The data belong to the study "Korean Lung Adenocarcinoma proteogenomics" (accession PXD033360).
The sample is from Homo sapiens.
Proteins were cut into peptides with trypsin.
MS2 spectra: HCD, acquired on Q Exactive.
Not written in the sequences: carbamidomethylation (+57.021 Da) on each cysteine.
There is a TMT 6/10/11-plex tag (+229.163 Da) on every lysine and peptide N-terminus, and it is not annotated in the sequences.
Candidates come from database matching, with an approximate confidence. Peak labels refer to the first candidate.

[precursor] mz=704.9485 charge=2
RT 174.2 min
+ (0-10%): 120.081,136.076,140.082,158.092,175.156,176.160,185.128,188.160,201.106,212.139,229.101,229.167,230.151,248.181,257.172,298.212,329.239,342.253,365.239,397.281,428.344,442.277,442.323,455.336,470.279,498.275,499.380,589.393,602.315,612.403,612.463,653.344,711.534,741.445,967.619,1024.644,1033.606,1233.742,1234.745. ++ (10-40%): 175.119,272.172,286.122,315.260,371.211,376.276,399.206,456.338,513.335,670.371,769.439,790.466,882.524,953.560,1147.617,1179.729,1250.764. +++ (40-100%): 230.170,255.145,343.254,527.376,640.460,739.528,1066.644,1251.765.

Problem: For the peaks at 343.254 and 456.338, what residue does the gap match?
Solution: Peak-to-peak difference 113.084; matches leucine or isoleucine (L/I), residue mass 113.084.

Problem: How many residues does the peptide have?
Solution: Its length is 11 residues.

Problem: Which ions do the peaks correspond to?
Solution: 175.119 (y1 +R) | 272.172 (y2 +P) | 442.277 (y4 +GI) | 670.371 (y6 +PM) | 769.439 (y7 +V) | 882.524 (y8 +L) | 953.560 (y9 +A) | 1066.644 (y10 +L) | 343.254 (b1 +L) | 456.338 (b2 +L) | 527.376 (b3 +A) | 640.460 (b4 +L) | 739.528 (b5 +V) | 967.619 (b7 +PM) | 1024.644 (b8 +G) | 158.092 (y1-17) | 255.145 (y2-17) | 653.344 (y6-17) | 315.260 (a1) | 428.344 (a2) | 499.380 (a3) | 612.463 (a4) | 711.534 (a5) | 185.128 (int LA) | 201.106 (int PM-28) | 229.101 (int PM) | 286.122 (int PMG) | 298.212 (int LAL) | 397.281 (int LALV) | 399.206 (int PMGI) | 230.170 (whole tag)

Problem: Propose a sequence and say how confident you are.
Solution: LLALVPMGIPR
Reliability: confident
Other possibilities: none in contention

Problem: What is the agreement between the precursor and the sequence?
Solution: With a calculated m/z of 704.9492, the error comes to -1.0 ppm.